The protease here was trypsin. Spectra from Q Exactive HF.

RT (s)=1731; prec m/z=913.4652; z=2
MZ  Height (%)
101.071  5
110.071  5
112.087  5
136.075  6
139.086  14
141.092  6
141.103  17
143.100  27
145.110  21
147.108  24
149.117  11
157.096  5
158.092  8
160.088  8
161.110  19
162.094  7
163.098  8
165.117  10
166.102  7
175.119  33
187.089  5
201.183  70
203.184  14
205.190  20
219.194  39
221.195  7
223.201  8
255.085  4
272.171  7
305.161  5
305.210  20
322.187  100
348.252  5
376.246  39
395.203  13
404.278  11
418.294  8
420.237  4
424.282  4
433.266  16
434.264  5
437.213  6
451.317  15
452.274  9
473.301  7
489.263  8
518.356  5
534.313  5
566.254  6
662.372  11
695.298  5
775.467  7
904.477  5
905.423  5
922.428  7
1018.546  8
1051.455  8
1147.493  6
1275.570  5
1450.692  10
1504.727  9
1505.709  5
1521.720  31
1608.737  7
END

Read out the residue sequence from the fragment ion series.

The precursor at m/z 913.4652, charge 2+, has a neutral mass of 1824.916 Da.

y ladder, read from the C-terminal end, beginning with water plus a proton (19.018):
y1 175.119: +156.101 = R
y2 322.187: +147.068 = F
y3 437.213: +115.026 = D
y4 566.254: +129.041 = E
y5 695.298: +129.044 = E
y7 922.428: +227.130 = possibly A + R, or L/I + N, or Q + V
y8 1051.455: +129.027 = E
Whole peptide (MH+) minus the last y ion: 774.47 = a gap that this step does not resolve

b series, read from the N-terminus, starting from a proton (1.007):
b1 376.246: +375.239 = A with the terminal +304.21
b2 433.266: +57.020 = G
b3 534.313: +101.047 = T
b4 662.372: +128.059 = Q
b5 775.467: +113.095 = L/I
b7 1018.546: +243.079 = possibly D + Q, or E + N
b? 1504.727: +486.181 = a gap that this step does not resolve
Remainder from the last b ion to MH+ minus water: 303.19 = possibly F + R

Across the two ladders, b 1018.546 to the complement of y 922.428: 114.04 = N
Across the two ladders, b 1018.546 to the complement of y 695.298: 113.09 = L/I

With a calculated mass of 1824.916 Da, (itraq8)-AGTQIENIEEDFR is the matched peptide. The masses do not tell L from I, so that choice is not read from the ladders.

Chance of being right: 0.99
What each peak is: 175.119 = y1; 322.187 = y2; 437.213 = y3; 566.254 = y4; 695.298 = y5; 922.428 = y7; 1051.455 = y8; 1450.692 = y12; 376.246 = b1; 433.266 = b2; 534.313 = b3; 662.372 = b4; 775.467 = b5; 1018.546 = b7; 1504.727 = b11; 158.092 = y1-NH3; 305.161 = y2-NH3; 1275.570 = y10-NH3; 348.252 = a1; 904.477 = p-H2O^2; 101.071 = imm(Q); 112.087 = imm(R-NH3); 305.210 = intact tag